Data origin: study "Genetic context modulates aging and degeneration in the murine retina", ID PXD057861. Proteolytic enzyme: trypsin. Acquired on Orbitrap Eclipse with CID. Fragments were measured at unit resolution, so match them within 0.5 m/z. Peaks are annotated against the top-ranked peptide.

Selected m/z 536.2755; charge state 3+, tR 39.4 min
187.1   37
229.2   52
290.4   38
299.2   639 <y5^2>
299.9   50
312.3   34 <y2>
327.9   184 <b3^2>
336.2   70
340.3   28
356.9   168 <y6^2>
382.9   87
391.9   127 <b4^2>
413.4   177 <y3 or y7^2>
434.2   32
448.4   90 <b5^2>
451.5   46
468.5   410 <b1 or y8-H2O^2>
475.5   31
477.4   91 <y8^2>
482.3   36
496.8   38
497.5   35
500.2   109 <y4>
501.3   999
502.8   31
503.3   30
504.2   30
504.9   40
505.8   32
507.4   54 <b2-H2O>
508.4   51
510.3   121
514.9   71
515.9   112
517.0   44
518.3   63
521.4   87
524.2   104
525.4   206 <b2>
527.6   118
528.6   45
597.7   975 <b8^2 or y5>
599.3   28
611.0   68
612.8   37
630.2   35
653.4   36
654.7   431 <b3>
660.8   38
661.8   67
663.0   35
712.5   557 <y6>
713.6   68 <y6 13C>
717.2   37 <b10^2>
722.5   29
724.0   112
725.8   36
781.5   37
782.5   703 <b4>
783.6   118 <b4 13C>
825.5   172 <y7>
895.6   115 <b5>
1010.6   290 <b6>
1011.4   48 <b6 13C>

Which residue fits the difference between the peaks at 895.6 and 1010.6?
A difference of 115.0 is observed; it matches aspartate (D), residue mass 115.0.

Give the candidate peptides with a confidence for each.
[TMTpro]-YGEQIDPSTHR
Assignment confidence: firm, 99%
Other possibilities: none close

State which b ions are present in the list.
b2, b3, b4, b5, b6 and b10.

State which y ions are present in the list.
y2, y4, y5, y6, y7 and y8.